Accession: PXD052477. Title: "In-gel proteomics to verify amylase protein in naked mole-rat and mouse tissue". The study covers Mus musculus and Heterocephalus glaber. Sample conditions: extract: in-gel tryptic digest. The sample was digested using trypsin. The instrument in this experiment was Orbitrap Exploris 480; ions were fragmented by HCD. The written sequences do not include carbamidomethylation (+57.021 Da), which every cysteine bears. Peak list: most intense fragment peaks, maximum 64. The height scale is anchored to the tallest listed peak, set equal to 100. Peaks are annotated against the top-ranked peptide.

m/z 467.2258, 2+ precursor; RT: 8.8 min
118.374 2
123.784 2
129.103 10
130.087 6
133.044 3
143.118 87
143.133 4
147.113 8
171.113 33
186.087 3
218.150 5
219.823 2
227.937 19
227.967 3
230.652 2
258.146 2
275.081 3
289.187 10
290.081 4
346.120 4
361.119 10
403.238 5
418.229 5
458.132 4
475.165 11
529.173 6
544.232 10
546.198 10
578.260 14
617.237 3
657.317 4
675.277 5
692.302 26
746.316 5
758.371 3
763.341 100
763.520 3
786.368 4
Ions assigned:
y1 147.113
y2 218.150
y3 289.187
y4 418.229
y5 578.260
y6 692.302
y7 763.341
b2 171.113
y1-H2O 129.103
y1-NH3 130.087
y6-NH3 675.277
y7-NH3 746.316
a2 143.118
int(AN) 186.087
int(NC) 275.081
int(CE) 290.081
int(ANC) 346.120
int(CEA) 361.119
C(cam) immonium 133.044
Hits:
- AVANCEAAK (very strong)
Theoretical neutral mass: 932.4386 Da
Matched intensity: 77%
Cleavages seen: 7 of 8
From protein: Fructose-bisphosphate aldolase (Aldob, G5ANC4)
Protein's organism: Heterocephalus glaber